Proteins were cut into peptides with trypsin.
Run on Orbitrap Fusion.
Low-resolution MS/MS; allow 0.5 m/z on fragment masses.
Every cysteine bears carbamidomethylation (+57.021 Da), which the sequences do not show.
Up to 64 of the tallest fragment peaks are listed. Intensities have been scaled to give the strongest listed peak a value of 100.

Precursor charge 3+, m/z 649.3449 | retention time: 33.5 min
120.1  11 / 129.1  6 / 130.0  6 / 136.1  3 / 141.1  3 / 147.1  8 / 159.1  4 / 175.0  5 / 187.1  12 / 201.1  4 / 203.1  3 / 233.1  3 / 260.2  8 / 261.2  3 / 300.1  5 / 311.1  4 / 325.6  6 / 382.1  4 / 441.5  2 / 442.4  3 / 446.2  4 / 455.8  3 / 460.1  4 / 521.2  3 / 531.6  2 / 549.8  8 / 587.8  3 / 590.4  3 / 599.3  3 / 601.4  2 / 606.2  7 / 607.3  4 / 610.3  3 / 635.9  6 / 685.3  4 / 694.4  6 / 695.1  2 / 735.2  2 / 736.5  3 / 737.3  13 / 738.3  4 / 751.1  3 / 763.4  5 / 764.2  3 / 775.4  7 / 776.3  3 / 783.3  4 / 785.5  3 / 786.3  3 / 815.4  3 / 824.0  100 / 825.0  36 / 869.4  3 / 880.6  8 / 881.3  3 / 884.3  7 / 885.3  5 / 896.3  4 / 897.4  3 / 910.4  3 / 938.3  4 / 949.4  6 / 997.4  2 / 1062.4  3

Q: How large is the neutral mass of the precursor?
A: (m/z − 1.00728) × 3 = 1945.013 Da.

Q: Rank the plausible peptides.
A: ADLPGRPLELFMCSVLK (firm, 99%)

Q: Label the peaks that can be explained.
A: 120.1 imm F; 130.0 y1-NH3; 147.1 y1; 159.1 a2; 187.1 b2; 260.2 y2; 300.1 b3; 446.2 y4; 549.8 y14+++; 606.2 y5; 610.3 b6; 737.3 y6; 738.3 y6 13C; 775.4 y13++; 824.0 y14++; 880.6 y15++; 884.3 y7; 885.3 y7 13C; 949.4 b9; 997.4 y8

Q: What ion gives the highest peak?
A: m/z 824.0 is identified as y14++, representing the last 14 residues (PGRPLELFMCSVLK), charge 2+.

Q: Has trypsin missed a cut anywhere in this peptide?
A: The peptide contains none.